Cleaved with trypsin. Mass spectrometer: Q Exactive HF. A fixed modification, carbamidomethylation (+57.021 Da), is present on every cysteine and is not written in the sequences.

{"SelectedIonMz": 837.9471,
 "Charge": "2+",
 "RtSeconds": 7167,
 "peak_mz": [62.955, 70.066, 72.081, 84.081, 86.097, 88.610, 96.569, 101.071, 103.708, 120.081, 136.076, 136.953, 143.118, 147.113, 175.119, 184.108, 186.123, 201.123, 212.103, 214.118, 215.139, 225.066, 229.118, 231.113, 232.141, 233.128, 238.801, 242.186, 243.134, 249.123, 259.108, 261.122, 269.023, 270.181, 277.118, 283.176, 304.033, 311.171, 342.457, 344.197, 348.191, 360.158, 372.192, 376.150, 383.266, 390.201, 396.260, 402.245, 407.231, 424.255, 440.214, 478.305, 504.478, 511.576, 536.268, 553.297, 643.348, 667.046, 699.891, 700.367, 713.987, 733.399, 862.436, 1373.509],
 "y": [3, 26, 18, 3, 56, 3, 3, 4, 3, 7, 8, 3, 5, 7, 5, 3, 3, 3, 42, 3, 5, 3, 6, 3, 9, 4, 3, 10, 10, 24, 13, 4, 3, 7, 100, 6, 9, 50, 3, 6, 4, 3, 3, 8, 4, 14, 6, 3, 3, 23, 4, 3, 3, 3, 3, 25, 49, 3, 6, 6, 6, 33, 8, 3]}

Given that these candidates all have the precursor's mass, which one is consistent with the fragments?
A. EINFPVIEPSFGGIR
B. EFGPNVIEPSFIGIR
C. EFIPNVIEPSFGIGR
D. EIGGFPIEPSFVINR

C

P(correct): 99%
Annotation:
277.118: b(2)
86.097: immonium L/I
311.171: internal PNV
643.348: y(12)^2
212.103: internal PN
733.399: y(7)
70.066: immonium P
553.297: internal PNVIE
249.123: a(2)
424.255: internal IPNV
72.081: immonium V
390.201: b(3)
259.108: b(2)-H2O
243.134: internal IE
232.141: y(2)
862.436: y(8)
120.081: immonium F
699.891: y(13)^2
700.367: b(6)
175.119: y(1)
215.139: internal IE-CO
402.245: y(4)
186.123: internal NV-CO
214.118: internal NV
184.108: internal PN-CO
372.192: b(3)-H2O